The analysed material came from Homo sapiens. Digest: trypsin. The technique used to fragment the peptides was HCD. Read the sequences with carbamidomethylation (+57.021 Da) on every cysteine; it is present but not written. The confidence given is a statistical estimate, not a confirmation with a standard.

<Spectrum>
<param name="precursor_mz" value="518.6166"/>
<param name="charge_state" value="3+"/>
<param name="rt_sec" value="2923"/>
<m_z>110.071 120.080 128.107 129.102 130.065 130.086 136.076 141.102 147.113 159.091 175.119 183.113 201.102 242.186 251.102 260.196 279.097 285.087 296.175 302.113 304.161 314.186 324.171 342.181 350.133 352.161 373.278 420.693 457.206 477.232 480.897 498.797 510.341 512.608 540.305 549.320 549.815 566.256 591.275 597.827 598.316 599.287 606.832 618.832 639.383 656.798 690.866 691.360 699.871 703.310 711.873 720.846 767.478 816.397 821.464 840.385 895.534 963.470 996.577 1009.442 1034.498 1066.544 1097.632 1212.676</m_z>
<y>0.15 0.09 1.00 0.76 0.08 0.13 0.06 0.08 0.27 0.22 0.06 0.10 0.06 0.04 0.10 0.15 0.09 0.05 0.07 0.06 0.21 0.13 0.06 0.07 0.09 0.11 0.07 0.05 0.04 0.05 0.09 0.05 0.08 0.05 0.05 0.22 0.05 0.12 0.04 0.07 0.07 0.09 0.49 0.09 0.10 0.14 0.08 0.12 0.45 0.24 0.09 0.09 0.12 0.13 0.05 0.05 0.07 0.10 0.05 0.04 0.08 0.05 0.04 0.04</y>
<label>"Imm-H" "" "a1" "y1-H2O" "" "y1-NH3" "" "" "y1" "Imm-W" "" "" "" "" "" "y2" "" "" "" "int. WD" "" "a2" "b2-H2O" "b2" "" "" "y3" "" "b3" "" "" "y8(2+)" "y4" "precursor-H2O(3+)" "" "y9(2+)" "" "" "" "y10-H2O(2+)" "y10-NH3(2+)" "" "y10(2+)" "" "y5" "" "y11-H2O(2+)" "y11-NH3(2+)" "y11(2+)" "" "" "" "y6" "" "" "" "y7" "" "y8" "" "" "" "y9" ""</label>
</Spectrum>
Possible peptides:
* (+42.01)-IWDTTQKEHLLK - firm, 99%
Mods: acetylation on the N-terminus | Theoretical neutral mass: 1552.8249 Da | Error: +1.9 ppm | Backbone bonds with an ion: 11 of 11 | Protein: WD repeat-containing protein 1 (WDR1, O75083) | Position in protein: 84-95 | Organism: Homo sapiens
Likely co-fragmented peptide: LKDYAFIHFDER, 3+, precursor 518.60. Ions: 175.119 is y1, 242.186 is b2, 304.161 is y2, 566.256 is y4, 703.310 is y5, 816.397 is y6, 963.470 is y7, 1034.498 is y8